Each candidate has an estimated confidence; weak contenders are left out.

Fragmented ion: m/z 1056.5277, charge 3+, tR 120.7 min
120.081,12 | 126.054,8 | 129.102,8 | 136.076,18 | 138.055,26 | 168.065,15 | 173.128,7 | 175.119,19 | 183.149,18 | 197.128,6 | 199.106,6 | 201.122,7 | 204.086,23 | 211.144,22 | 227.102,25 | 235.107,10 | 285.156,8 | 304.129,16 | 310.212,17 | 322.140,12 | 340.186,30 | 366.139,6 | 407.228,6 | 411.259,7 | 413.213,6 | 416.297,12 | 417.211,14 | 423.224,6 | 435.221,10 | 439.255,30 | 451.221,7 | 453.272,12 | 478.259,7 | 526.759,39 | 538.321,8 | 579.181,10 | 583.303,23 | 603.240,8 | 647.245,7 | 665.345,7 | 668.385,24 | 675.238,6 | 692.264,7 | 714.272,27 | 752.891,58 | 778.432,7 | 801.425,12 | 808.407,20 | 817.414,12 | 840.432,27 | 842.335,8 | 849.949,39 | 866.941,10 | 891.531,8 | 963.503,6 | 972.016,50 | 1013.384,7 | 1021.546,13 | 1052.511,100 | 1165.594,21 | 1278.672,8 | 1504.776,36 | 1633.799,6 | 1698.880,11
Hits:
- YASIC[Trioxidation]QQNGIVPIVEPEILPDGDHDLKR: 85%
- none of these: 15%
Mods: trioxidation on C5; Error: +0.2 ppm; Intensity explained: 77%; Bonds covered: 18 of 27; Neutral mass: 3166.561 Da; Residues whose order the peaks leave open: Y1-A2, C5-Q6, N8-G9, P12-I13, P16-E17, P20-D21, G22-D23, H24-D25, L26-K27
Marked peaks:
120.081,12 none | 126.054,8 none | 129.102,8 none | 136.076,18 Y immonium | 138.055,26 none | 168.065,15 none | 173.128,7 int(SI-CO) | 175.119,19 y1 | 183.149,18 int(PI-CO) | 197.128,6 int(VP) | 199.106,6 int(EP-CO) | 201.122,7 int(SI) | 204.086,23 none | 211.144,22 int(PI) | 227.102,25 int(EP) | 235.107,10 b2 | 285.156,8 int(NGI) | 304.129,16 b3-H2O | 310.212,17 int(IVP) | 322.140,12 b3 | 340.186,30 int(PEI) | 366.139,6 none | 407.228,6 a4 | 411.259,7 none | 413.213,6 int(QNGI) | 416.297,12 y3 | 417.211,14 b4-H2O | 423.224,6 none | 435.221,10 b4 | 439.255,30 int(PIVE) | 451.221,7 none | 453.272,12 int(PEIL) | 478.259,7 none | 526.759,39 y9++ | 538.321,8 none | 579.181,10 none | 583.303,23 y10++ | 603.240,8 none | 647.245,7 none | 665.345,7 int(PIVEPE) | 668.385,24 y5 | 675.238,6 none | 692.264,7 none | 714.272,27 b6 | 752.891,58 y13++ | 778.432,7 none | 801.425,12 none | 808.407,20 y14-H2O++ | 817.414,12 y14++ | 840.432,27 y7 | 842.335,8 b7 | 849.949,39 none | 866.941,10 y15++ | 891.531,8 none | 963.503,6 y17-NH3++ | 972.016,50 y17++ | 1013.384,7 b9 | 1021.546,13 y18++ | 1052.511,100 y9 | 1165.594,21 y10 | 1278.672,8 y11 | 1504.776,36 y13 | 1633.799,6 y14 | 1698.880,11 none

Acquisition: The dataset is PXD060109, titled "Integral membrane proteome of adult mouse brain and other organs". Sample: Mus musculus. Sample conditions: genotype: wild type; material: lung; extract: integral membrane fraction (carbonate-extracted); time: adult. The protein sample was treated with trypsin for digestion.